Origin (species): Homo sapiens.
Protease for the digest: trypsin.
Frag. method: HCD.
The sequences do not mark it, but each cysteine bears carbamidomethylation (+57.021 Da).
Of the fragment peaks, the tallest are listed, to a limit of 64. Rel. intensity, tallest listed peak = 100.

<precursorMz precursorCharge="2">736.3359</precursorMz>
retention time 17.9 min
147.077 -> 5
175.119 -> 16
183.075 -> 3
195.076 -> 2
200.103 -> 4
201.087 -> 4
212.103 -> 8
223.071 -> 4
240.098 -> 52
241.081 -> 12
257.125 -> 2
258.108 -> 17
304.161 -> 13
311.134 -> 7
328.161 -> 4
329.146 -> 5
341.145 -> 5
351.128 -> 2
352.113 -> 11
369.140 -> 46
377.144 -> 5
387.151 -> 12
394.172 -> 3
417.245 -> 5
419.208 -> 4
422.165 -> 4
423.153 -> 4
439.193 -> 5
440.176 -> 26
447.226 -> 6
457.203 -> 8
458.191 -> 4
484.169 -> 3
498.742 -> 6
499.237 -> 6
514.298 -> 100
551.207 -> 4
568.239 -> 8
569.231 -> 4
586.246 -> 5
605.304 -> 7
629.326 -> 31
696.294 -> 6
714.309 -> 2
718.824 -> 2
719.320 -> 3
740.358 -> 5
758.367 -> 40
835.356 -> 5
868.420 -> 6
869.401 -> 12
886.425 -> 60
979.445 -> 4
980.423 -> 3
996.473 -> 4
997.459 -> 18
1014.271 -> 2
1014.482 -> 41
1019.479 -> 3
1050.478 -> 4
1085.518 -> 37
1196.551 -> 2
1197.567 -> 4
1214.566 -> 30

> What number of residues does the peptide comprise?
The peptide is 12 residues long.

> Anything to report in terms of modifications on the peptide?
Yes, specifically deamidation on Q3.

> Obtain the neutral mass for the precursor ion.
Using (m/z − 1.00728) × 2, the mass is 1470.657 Da.

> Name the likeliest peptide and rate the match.
EQQ[+0.9840]AQQEDPIER (confidence 99%)

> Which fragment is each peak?
514.298 → y4
886.425 → y7
240.098 → b2-H2O
369.140 → b3-H2O
1014.482 → y8
758.367 → y6
1085.518 → y9
629.326 → y5
1214.566 → y10
440.176 → b4-H2O
997.459 → y8-NH3
258.108 → b2
175.119 → y1
304.161 → y2
869.401 → y7-NH3
387.151 → b3
241.081 → b2-NH3
457.203 → internal QQ[+0.9840]AQ
568.239 → b5-H2O
499.237 → y8-NH3 2+
868.420 → y7-H2O
498.742 → y8-H2O 2+
696.294 → b6-H2O
417.245 → y3
329.146 → internal QQ[+0.9840]A
586.246 → b5
740.358 → y6-H2O
200.103 → internal AQ
996.473 → y8-H2O
458.191 → b4
328.161 → internal AQQ
201.087 → internal Q[+0.9840]A
257.125 → internal QQ
1196.551 → y10-H2O
714.309 → b6

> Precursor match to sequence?
m/z calculated: 736.3366. Resulting error: -1.0 ppm.

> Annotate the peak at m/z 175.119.
The peak at m/z 175.119 is assigned to y1, which represents the last residue (R), charge 1+.

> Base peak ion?
The peak at m/z 514.298 is the ion y4, which here means the last 4 residues (PIER), charge 1+.